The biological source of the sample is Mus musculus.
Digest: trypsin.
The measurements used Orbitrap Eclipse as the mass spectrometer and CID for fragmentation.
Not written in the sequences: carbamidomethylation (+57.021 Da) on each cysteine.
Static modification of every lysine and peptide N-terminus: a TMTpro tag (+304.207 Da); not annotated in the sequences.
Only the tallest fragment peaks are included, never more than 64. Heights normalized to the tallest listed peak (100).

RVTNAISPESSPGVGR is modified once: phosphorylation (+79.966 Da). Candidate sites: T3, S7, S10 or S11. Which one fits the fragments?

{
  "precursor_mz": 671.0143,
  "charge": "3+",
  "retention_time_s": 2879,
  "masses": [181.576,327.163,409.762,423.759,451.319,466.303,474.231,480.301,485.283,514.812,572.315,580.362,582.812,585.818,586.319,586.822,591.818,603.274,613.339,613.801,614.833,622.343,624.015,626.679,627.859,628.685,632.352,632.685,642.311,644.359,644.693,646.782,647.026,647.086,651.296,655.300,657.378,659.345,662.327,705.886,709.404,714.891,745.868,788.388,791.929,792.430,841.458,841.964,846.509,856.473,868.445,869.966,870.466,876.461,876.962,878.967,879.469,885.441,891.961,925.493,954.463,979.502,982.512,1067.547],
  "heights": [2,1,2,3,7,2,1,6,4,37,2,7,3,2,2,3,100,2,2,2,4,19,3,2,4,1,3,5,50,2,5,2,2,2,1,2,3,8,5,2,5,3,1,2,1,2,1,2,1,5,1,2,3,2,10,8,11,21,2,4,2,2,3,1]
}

The site that agrees with y7 at 659.345, y8 at 788.388 and y9 at 885.441 is S7 and not S10. When tested against b5++ at 423.759, b6++ at 480.301 and b5 at 846.509, the placement at S7 holds and the placement at T3 does not. The ion evidence from y6 at 572.315, y7 at 659.345 and y9 at 885.441 matches a modified S7 and not a modification on S11. RVTNAIS(+79.97)PESSPGVGR, modified at S7.

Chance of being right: 99%
Ions assigned: b5++ at 423.759, b6++ at 480.301, y5 at 485.283, b7-H3PO4++ at 514.812, y6 at 572.315, b9-H3PO4++ at 627.859, y7 at 659.345, b11-H3PO4++ at 714.891, y8 at 788.388, b13-H3PO4++ at 791.929, b13-H3PO4++ isotope at 792.430, b14-H3PO4++ at 841.458, b14-H3PO4++ isotope at 841.964, b5 at 846.509, b15-H3PO4++ at 869.966, b15-H3PO4++ isotope at 870.466, y9 at 885.441, y10-H3PO4 at 954.463, y11-H3PO4 at 1067.547